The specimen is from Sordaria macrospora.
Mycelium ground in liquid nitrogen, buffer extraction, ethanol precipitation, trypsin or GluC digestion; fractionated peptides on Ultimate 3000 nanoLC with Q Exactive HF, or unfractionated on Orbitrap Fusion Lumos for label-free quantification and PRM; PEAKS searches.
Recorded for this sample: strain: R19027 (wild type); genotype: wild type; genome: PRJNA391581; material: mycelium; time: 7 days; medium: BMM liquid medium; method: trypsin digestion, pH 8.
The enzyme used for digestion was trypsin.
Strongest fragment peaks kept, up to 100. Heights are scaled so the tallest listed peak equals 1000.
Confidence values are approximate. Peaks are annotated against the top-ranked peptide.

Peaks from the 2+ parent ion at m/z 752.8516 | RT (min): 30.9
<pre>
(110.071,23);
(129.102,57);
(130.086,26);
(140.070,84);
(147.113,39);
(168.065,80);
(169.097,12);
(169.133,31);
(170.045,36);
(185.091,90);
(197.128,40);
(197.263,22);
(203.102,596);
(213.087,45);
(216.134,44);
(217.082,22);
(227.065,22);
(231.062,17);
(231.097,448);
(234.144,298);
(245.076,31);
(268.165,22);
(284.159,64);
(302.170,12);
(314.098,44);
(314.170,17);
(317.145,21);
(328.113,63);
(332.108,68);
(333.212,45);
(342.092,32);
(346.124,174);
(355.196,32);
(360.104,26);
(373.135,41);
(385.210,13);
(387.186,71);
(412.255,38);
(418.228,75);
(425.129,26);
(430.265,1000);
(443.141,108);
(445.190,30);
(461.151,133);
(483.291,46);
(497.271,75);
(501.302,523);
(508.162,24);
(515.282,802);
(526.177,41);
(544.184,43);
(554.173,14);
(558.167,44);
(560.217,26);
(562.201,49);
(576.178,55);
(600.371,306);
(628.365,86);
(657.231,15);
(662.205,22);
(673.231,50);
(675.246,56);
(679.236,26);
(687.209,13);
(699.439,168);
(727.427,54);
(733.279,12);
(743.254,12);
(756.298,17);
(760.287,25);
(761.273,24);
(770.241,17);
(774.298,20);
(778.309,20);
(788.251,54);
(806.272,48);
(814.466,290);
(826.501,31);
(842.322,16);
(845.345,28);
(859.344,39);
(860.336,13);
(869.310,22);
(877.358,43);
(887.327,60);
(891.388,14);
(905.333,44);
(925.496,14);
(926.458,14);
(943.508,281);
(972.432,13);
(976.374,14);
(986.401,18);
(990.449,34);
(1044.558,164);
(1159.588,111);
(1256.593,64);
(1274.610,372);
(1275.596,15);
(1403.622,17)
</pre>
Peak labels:
430.265 → y4
203.102 → a2
501.302 → y5
231.097 → b2
1274.610 → y12
600.371 → y6
234.144 → y2
814.466 → y8
943.508 → y9
346.124 → b3
699.439 → y7
1044.558 → y10
461.151 → b4
1159.588 → y11
443.141 → b4-H2O
332.108 → int. DDT
1256.593 → y12-H2O
284.159 → int. PVS
328.113 → b3-H2O
887.327 → b8-H2O
129.102 → y1-H2O
788.251 → b7-H2O
673.231 → b6-H2O
562.201 → b5
806.272 → b7
483.291 → y5-H2O
333.212 → y3
213.087 → b2-H2O
905.333 → b8
314.098 → int. DDT-H2O
216.134 → y2-H2O
544.184 → b5-H2O
197.128 → int. PV
147.113 → y1
412.255 → y4-H2O
342.092 → int. EDD-H2O
355.196 → int. APVS
245.076 → int. ED
169.133 → int. PV-CO
445.190 → int. TEDV
130.086 → y1-NH3
360.104 → int. EDD
227.065 → int. ED-H2O
268.165 → int. VAP
217.082 → int. DT
986.401 → b9-H2O
314.170 → int. DVV
231.062 → int. DD
925.496 → y9-H2O
385.210 → int. DVVA
169.097 → int. AP
Rank 1: TEDDTEDVVAPVSK (prob. 0.99)
Chemical formula: C62H101N15O28
Explained intensity: 73%
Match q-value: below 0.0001
Protein: DNA ligase (SMACR_05315, A0A8S8ZWK2)
Protein's organism: Sordaria macrospora
Neutral mass: 1503.689 Da
Probable second peptide in the scan: SGEGSNM(ox)VVIPPSSK/2 at m/z 752.87, with y4 418.228, y5 515.282, y6 628.365, b7 679.236, y8 826.501, b10 990.449